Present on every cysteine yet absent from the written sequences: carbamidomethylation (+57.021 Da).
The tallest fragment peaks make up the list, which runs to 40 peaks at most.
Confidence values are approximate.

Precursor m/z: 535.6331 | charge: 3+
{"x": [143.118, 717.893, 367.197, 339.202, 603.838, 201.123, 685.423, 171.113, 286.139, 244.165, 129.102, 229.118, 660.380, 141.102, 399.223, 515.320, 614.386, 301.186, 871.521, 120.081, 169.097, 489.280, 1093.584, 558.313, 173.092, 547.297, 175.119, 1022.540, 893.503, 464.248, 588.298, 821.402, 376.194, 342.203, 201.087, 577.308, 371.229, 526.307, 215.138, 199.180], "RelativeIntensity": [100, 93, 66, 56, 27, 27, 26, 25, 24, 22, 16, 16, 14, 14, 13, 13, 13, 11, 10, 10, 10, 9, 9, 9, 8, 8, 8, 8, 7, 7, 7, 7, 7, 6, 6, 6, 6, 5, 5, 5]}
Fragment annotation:
129.102,y1-H2O
143.118,a2
171.113,b2
201.123,internal VT
215.138,internal TL
229.118,internal ID
244.165,y2
286.139,b3
301.186,y3
342.203,internal IDI
371.229,a4
399.223,b4
515.320,y5
547.297,y11²⁺
603.838,y12²⁺
614.386,y6
660.380,y13²⁺
685.423,y7
717.893,y14²⁺
821.402,b8
871.521,y9
1022.540,y10
1093.584,y11
Putative IDs:
1. GIDILAESVAVTLGPK with a sodium ion in place of a proton (+21.982 Da); the site is not settled (0.90)
Observed mass: 1603.877 Da

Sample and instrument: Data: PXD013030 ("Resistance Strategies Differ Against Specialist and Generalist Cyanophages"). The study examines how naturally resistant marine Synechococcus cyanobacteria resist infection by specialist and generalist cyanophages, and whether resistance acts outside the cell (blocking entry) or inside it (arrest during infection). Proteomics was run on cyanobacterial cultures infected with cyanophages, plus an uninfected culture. Sample details: organism: Synechococcus; treatment: cyanophage infection. The peptides come from proteins digested with trypsin. Acquired on Q Exactive with HCD.